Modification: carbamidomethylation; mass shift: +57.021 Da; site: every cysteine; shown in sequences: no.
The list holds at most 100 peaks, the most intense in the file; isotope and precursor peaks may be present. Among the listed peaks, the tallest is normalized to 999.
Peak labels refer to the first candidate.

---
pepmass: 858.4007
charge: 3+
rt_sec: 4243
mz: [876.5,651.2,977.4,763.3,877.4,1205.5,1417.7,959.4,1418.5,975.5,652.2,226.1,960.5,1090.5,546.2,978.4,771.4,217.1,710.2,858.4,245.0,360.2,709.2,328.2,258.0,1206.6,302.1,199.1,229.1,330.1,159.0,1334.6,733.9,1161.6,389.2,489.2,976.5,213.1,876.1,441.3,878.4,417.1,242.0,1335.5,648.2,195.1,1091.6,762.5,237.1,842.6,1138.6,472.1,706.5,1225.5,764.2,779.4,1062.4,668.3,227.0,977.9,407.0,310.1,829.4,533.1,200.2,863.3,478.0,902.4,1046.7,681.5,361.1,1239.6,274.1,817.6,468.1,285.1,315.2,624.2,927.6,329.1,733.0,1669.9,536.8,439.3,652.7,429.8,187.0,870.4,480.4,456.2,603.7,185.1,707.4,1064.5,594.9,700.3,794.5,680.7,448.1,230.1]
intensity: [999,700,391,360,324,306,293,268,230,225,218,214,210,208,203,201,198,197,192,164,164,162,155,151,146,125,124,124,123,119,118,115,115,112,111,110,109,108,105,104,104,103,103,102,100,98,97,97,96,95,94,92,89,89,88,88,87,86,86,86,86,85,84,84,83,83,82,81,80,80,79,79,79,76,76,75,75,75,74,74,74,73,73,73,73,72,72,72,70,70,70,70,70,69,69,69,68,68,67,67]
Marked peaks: 407.0: y4 | 651.2: y6 +PF | 779.4: y7 +K | 975.5: y9 +VP | 1138.6: y10 +Y | 1239.6: y11 +T | 648.2: b5 | 763.3: b6 +D | 977.4: b8 +LT | 489.2: b8^2 | 1090.5: b9 +L | 546.2: b9^2 | 1205.5: b10 +D | 1334.6: b11 +E | 217.1: y2-18 | 274.1: y3-18 | 389.2: y4-18 | 237.1: b2-17 | 959.4: b8-18 | 226.1: a2 | 668.3: b11^2 or b17-18^3 | 876.5: y8 or b7 | 652.2: y6 isotope | 764.2: b6 isotope | 960.5: b8-18 isotope | 976.5: y9 isotope | 1091.6: b9 isotope | 1206.6: b10 isotope | 1335.5: b11 isotope
First choice: RPCFSDLTLDETYVPKPFDGES (prob. 0.99)
Mods: only the fixed ones | Formula: C114H169N27O39S | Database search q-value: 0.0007 | Precursor neutral mass: 2572.180 Da

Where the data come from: For digestion, trypsin was used. Fragmentation method: HCD. The fragment scans are low resolution (about ±0.5 m/z).